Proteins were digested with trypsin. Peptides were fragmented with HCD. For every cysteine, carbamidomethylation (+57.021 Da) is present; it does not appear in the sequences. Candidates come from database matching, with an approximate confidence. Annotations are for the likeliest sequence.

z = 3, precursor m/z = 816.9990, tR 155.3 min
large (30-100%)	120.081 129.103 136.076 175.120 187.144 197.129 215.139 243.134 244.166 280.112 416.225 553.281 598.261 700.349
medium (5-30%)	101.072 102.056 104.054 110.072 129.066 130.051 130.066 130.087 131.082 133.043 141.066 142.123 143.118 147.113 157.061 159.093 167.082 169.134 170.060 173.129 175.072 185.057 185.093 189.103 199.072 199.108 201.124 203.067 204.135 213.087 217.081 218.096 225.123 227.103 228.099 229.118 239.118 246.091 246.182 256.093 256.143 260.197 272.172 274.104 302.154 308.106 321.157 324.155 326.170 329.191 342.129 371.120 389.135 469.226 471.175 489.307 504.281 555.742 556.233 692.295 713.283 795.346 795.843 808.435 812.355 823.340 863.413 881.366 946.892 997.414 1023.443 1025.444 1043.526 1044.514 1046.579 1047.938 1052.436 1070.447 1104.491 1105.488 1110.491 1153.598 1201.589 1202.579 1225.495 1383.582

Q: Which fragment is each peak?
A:
mz,ion
175.120,y1 +R
272.172,y2 +P
329.191,y3 +G
416.225,y4 +S
553.281,y5 +H
700.349,y6 +F
863.413,y7 +Y
1023.443,y8 +C
1110.491,y9 +S
555.742,y9++
1225.495,y10 +D
1383.582,y12 +GT
692.295,y12++
823.340,y14++ +FD
203.067,b2 +N(deam)S
274.104,b3 +A
389.135,b4 +D
185.057,b2-H2O
256.093,b3-H2O
371.120,b4-H2O
175.072,a2
104.054,M immonium
110.072,H immonium
120.081,F immonium
133.043,C(cam) immonium
136.076,Y immonium

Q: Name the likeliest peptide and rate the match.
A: N(deam)SADGLNMFDGTDSCYFHSGPR
Match probability: 0.99

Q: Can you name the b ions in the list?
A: b2, b3 and b4.

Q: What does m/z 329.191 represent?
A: At m/z 329.191: y3, corresponding to the last 3 residues (GPR), charge 1+.